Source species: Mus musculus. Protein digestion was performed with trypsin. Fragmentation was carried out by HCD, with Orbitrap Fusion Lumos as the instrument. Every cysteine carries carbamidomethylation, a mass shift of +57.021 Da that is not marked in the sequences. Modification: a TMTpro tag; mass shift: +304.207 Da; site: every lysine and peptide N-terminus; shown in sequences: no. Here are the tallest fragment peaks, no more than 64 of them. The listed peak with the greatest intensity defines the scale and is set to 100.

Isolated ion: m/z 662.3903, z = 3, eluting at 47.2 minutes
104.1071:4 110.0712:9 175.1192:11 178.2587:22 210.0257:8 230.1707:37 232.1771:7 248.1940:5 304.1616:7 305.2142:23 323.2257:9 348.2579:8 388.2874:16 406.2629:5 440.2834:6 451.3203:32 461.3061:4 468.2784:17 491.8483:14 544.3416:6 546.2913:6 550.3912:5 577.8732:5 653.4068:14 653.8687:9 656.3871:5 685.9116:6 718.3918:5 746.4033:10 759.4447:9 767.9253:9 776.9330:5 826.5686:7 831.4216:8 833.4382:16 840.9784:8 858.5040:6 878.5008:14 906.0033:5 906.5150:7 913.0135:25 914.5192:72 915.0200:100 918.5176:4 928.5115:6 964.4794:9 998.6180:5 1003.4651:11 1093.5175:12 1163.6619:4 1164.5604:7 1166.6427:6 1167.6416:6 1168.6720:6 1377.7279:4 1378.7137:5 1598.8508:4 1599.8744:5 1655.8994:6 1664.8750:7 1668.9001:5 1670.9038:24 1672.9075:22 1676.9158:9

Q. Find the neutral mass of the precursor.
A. The m/z less the proton mass (1.00728), all multiplied by 3, is 1984.149 Da.

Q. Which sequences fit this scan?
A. YFSEGDKVK
Match confidence: 99%

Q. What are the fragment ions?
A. 305.2142 intact tag | 440.2834 a(1) | 451.3203 y(1) | 468.2784 b(1) | 491.8483 y(3)++ | 550.3912 y(2) | 577.8732 y(5)++ | 656.3871 precursor-H2O+++ | 685.9116 y(7)++ | 718.3918 b(7)++ | 759.4447 y(8)++ | 767.9253 b(8)++ | 831.4216 b(4) | 1003.4651 b(6)

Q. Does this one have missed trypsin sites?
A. Cleavage did not occur after K7; the total is 1.